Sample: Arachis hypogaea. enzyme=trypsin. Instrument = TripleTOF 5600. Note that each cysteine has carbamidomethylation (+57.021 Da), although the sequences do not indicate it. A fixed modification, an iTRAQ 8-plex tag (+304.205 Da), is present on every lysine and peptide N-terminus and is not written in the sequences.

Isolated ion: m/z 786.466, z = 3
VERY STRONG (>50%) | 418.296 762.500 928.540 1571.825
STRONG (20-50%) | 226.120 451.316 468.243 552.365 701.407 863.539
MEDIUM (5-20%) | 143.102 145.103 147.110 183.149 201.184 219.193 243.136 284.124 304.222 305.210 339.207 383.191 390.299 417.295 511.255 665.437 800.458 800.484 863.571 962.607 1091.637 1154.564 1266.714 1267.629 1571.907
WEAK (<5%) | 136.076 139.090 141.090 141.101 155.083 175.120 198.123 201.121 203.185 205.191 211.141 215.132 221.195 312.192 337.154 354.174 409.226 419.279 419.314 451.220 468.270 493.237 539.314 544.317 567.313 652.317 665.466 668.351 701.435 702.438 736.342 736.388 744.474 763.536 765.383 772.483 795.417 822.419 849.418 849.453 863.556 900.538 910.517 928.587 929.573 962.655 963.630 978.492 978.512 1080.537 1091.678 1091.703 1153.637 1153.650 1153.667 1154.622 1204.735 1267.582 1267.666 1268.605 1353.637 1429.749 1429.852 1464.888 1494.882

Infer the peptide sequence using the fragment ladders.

Precursor neutral mass is 2356.376 Da (m/z 786.466, charge state 3+).

Starting from water plus a proton (19.018), the y series reads from the C-terminus:
y1 451.316: +432.298 = K(+304.21)
y2 552.365: +101.049 = T
y3 665.437: +113.072 = L/I
y4 762.500: +97.063 = P
y5 863.556: +101.056 = T
y6 962.607: +99.051 = V
y8 1204.735: +242.128 = a gap that may be E + L/I (this step gives no order)
y10 1429.852: +225.117 = a gap that may be P + Q (this step gives no order)
Between the last y ion and the whole peptide (MH+): 927.53 = residues not identified by this step

b series, N-terminal end first, starting from the mass of a proton (1.007):
b1 418.296: +417.289 = L/I with the terminal +304.21
b ion 701.407: +283.111 = residues not identified by this step
b ion 800.484: +99.077 = V
b ion 928.540: +128.056 = Q
b ion 1153.650: +225.110 = a gap that may be P + Q (this step gives no order)
b ion 1266.714: +113.064 = L/I

Given the precursor mass, the b ion at 1266.714 and the y ion at 962.607 break bonds that are 129.07 apart: E

These steps get as far as L(283.111 Da)VQ(225.110 Da)LEVTPLTK, leaving the gaps open. L is written for L/I.

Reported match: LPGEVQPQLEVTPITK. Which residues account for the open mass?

PGE accounts for the 283.111 gap (calc. 283.117).
PQ accounts for the 225.110 gap (calc. 225.111).
The whole peptide comes to 2356.383 Da, against 2356.376 measured.

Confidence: 99%
Peak assignments: 762.500 y4, 418.296 b1, 928.540 b6, 226.120 QP internal, 552.365 y2, 468.243 PQLE internal, 701.407 b4, 451.316 y1, 800.484 b5, 305.210 cleaved tag, 1266.714 b9, 183.149 PI-28 internal, 962.607 y6, 390.299 a1, 284.124 PGE internal, 383.191 PGEV internal, 665.437 y3, 900.538 a6, 198.123 QP-28 internal, 201.121 VT internal, 354.174 QPQ internal, 567.313 PQLEV internal, 1429.852 y10, 1091.678 y7, 312.192 TPI internal, 1153.650 b8, 863.556 y5, 910.517 b6-18, 772.483 a5, 1204.735 y8, 211.141 PI internal